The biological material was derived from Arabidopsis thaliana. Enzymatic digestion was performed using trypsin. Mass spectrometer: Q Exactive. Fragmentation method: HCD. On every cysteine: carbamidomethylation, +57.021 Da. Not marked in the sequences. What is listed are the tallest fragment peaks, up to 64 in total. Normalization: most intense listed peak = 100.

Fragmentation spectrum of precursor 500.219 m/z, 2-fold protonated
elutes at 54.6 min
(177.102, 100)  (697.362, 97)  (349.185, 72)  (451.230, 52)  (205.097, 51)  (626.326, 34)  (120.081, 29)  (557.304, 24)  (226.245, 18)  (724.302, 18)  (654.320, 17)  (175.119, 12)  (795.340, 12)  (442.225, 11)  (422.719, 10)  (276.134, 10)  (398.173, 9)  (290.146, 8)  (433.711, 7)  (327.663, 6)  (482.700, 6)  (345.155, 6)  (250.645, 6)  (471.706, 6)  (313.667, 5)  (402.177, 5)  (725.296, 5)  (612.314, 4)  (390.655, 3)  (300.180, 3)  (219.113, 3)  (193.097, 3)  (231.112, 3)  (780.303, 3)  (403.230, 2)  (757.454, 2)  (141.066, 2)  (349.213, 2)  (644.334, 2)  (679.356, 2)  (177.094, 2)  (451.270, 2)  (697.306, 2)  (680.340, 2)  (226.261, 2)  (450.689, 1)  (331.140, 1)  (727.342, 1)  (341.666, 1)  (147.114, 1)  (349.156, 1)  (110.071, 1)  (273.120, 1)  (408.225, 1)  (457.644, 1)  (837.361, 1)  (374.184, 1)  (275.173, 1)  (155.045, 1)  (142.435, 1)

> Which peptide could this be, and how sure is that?
GFAS[Phospho]GPLDR
How sure: 99%

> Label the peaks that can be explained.
175.119 -> y1 | 290.146 -> y2 | 403.230 -> y3 | 250.645 -> y4^2+ | 557.304 -> y5 | 724.302 -> y6 | 795.340 -> y7 | 398.173 -> y7^2+ | 471.706 -> y8^2+ | 205.097 -> b2 | 276.134 -> b3 | 273.120 -> y2-17 | 626.326 -> y6-98 | 313.667 -> y6-98^2+ | 697.362 -> y7-98 | 349.185 -> y7-98^2+ | 422.719 -> y8-98^2+ | 345.155 -> b4-98 | 402.177 -> b5-98 | 612.314 -> b7-98 | 727.342 -> b8-98 | 177.102 -> a2 | 451.230 -> precursor-98^2+ | 219.113 -> int. FA | 120.081 -> immonium F

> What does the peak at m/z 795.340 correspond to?
m/z 795.340 is labelled y7, which refers to the last 7 residues (ASGPLDR), charge 1+.